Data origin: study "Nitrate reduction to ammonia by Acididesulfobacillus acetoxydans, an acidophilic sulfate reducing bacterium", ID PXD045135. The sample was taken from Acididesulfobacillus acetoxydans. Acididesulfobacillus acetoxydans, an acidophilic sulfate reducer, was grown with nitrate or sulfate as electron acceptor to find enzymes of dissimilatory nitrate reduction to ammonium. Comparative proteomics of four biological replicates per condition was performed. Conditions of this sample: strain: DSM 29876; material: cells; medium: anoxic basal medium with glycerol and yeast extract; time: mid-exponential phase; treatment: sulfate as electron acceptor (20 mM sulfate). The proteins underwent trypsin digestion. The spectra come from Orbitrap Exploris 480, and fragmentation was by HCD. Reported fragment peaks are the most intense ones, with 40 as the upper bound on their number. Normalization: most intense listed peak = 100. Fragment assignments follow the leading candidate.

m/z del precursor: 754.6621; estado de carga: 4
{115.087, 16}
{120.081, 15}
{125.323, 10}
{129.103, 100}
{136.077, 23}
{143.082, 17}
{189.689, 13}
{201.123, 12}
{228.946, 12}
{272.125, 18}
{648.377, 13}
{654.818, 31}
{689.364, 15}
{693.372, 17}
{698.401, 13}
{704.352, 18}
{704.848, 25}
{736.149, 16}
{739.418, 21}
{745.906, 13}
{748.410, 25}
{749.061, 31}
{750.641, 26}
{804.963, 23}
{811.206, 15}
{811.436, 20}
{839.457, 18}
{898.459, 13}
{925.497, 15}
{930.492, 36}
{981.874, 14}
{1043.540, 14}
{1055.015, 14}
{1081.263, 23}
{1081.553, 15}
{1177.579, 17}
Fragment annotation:
y10 1177.579
y11 2+ 654.818
y12 2+ 704.352
b14 2+ 748.410
b15 2+ 804.963
y1-H2O 129.103
b14-H2O 2+ 739.418
immonium Y 136.077
y12 2+ isotope 704.848
Assignment: KVIISAPAKEEDITIVMGVNEEKYNPK (60%)
Neutral mass: 3014.619 Da